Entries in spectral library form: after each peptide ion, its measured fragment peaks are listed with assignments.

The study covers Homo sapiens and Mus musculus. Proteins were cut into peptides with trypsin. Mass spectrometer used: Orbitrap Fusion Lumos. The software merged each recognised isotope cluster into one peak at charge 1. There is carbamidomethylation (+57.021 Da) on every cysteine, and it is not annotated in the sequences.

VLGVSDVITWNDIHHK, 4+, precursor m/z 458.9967
110.071/27.0% imm. H
120.081/17.6%
129.066/19.8%
129.102/58.3% y1-H2O
130.065/11.9%
130.086/13.7% y1-NH3
132.081/20.3%
142.123/8.0%
147.113/18.7% y1
157.097/20.5% int. GV
159.092/46.9% imm. W
175.119/12.2%
185.165/61.5% a2
186.124/15.3%
187.087/14.7%
187.108/9.2% int. VS
187.144/20.0% int. IT-CO
199.181/18.4%
203.066/7.8% int. SD
213.160/33.4% b2
214.120/10.1%
215.139/17.1% int. IT
219.149/22.1%
225.100/7.9%
244.130/8.0% int. GVS
245.186/10.5%
247.144/29.2%
248.160/8.7%
260.140/76.8% int. TW-CO
266.161/34.9% y2-H2O
270.182/32.2% b3
275.127/23.5% int. HH
276.168/16.8%
284.173/50.7% y2
288.135/32.2% int. TW
302.135/22.2% int. VSD
339.202/8.2%
341.147/13.6%
341.256/19.2% a4
359.158/23.8% int. GVSD
361.188/33.3%
369.251/11.9% b4
421.232/40.2% y3
440.214/8.8%
442.099/15.2%
454.230/13.0%
472.241/19.6%
480.223/18.0% int. NDIH
525.762/29.2% y8^2+
526.272/16.0%
534.315/20.9% y4
553.301/16.2% b6-H2O
571.313/35.2% b6
577.275/10.1%
617.282/10.0%
649.343/20.5% y5
690.357/20.7%
746.364/18.6% y6-NH3
763.386/100.0% y6
819.381/10.1%
820.395/8.2%
915.438/17.3%
932.442/34.0% y7-NH3
949.468/28.4% y7
Est. probability: 0.99

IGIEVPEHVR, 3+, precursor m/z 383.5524
110.071/16.4% imm. H
116.071/9.0%
119.049/3.2%
120.081/25.4%
129.102/4.9%
130.065/3.4%
130.098/3.2%
136.076/31.1%
141.103/4.0%
143.118/49.0% a2
147.113/3.1%
156.078/2.9%
158.093/11.1% y1-NH3
169.097/2.5%
169.133/2.7% int. VP-CO
171.113/22.2% b2
175.119/68.1% y1
178.269/5.5%
183.113/7.3%
197.129/10.4% int. VP
199.109/5.2% int. PE-CO
201.124/9.9%
209.140/5.7% int. HV-CO
215.139/15.8% int. IE-CO
221.128/3.1%
227.104/2.9% int. PE
233.165/2.8%
237.136/6.7% int. HV
239.114/4.2%
243.135/12.0% int. IE
244.112/2.7%
252.135/5.0%
260.107/5.3%
262.152/7.6%
270.146/8.1%
275.125/6.8%
286.177/19.9%
288.204/22.0%
294.146/2.9%
300.104/4.0%
300.156/10.9% int. GIE
364.163/7.0% int. PEH
375.239/8.8%
394.172/3.8%
394.220/4.2% y3-NH3
399.235/4.5%
404.212/4.6%
407.204/2.3%
411.248/21.8% y3
417.246/4.1%
425.216/2.8%
463.231/3.9% int. VPEH
497.256/2.5%
522.301/8.8%
540.290/13.8% y4
586.284/2.5%
620.317/9.9% y5-NH3
637.342/100.0% y5
637.462/3.7%
669.327/2.8%
736.408/12.3% y6
835.405/2.3%
847.442/2.7% y7-H2O
865.450/19.5% y7
Est. probability: 0.99

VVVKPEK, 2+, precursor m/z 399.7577
115.087/1.4%
129.103/27.7% y1-H2O
130.087/4.1% y1-NH3
147.113/10.7% y1
171.150/59.8% a2
199.109/2.5% int. PE-CO
199.145/18.3% b2
200.143/2.0%
226.156/4.7% int. KP
227.103/9.8% int. PE
228.171/3.5% int. VK
244.167/13.8%
245.114/3.0%
254.151/1.4%
258.146/2.2% y2-H2O
266.152/1.8%
276.157/4.3% y2
284.162/2.0%
298.214/1.1% b3
337.188/3.1%
355.199/11.3% y3-H2O
373.210/100.0% y3
383.194/3.0%
412.259/1.5%
454.268/1.4% int. VKPE
472.280/1.4%
483.293/4.9% y4-H2O
501.305/18.8% y4
527.322/9.4%
536.320/1.0%
554.333/3.1%
582.361/3.1% y5-H2O
600.374/47.1% y5
652.406/1.1% b6
655.417/3.1%
681.431/1.6% y6-H2O
699.443/31.8% y6
951.502/2.5%
981.513/2.0%
Est. probability: 0.99

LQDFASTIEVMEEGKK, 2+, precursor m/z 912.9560
147.113/18.9% y1
178.295/10.2%
183.149/10.0%
186.124/30.1% int. GK
197.129/14.4%
208.098/24.0%
225.124/40.2% b2-NH3
226.084/12.3%
227.065/11.8%
228.133/10.6%
229.120/10.7% int. EV
235.109/29.6% int. DF-CO
242.123/9.8%
242.151/68.9% b2
243.134/14.5% int. IE
244.094/57.8% int. QD
261.091/23.9% int. ME
263.104/23.7% int. DF
284.160/10.9%
315.166/11.3% int. EGK
324.195/9.6%
325.189/17.9%
332.231/42.9% y3
334.141/29.2% int. DFA
340.155/35.5% b3-NH3
357.179/83.3% b3
374.136/25.1%
390.136/11.7% int. MEE
391.163/25.4% int. QDF
431.218/14.1% int. STIE
442.268/9.4%
443.262/21.7% y4-H2O
444.199/15.7%
445.170/15.4%
461.275/49.1% y4
462.205/10.4%
466.302/15.7%
476.252/12.0%
486.193/12.3%
504.207/12.9%
517.233/11.0%
530.284/14.3%
590.316/36.8% y5
617.291/10.3%
638.356/13.3%
657.353/30.0%
663.320/13.6%
721.357/68.2% y6
732.354/12.0%
820.428/63.5% y7
849.436/12.7%
895.479/16.5%
949.466/71.2% y8
1062.554/43.2% y9
1063.543/18.0%
1150.646/30.2%
1163.602/42.7% y10
1250.630/100.0% y11
1303.680/11.4%
1321.665/70.7% y12
1386.736/15.3%
1468.728/18.3% y13
1469.755/10.8%
1583.757/39.9% y14
Est. probability: 0.99